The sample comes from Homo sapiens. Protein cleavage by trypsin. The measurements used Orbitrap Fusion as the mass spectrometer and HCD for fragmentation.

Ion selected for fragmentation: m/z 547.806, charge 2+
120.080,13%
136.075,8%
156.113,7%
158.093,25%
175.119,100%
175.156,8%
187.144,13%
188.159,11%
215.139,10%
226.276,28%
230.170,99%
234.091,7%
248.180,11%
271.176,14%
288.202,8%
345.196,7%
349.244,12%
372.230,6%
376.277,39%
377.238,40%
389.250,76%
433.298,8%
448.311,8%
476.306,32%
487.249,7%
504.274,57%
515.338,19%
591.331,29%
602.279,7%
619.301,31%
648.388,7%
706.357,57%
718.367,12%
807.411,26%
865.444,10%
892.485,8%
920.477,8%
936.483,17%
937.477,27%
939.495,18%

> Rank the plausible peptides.
(tmt)-FVN(deam)DTLR (99%)

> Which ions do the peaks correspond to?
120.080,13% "F immonium"
136.075,8% "?"
156.113,7% "?"
158.093,25% "y1-NH3"
175.119,100% "y1"
175.156,8% "?"
187.144,13% "internal TL-CO"
188.159,11% "?"
215.139,10% "internal TL"
226.276,28% "?"
230.170,99% "cleaved tag"
234.091,7% "?"
248.180,11% "?"
271.176,14% "y2-NH3"
288.202,8% "y2"
345.196,7% "?"
349.244,12% "a1"
372.230,6% "?"
376.277,39% "?"
377.238,40% "b1"
389.250,76% "y3"
433.298,8% "?"
448.311,8% "a2"
476.306,32% "b2"
487.249,7% "y4-NH3"
504.274,57% "y4"
515.338,19% "?"
591.331,29% "b3"
602.279,7% "y5-NH3"
619.301,31% "y5"
648.388,7% "?"
706.357,57% "b4"
718.367,12% "y6"
807.411,26% "b5"
865.444,10% "?"
892.485,8% "?"
920.477,8% "b6"
936.483,17% "?"
937.477,27% "?"
939.495,18% "?"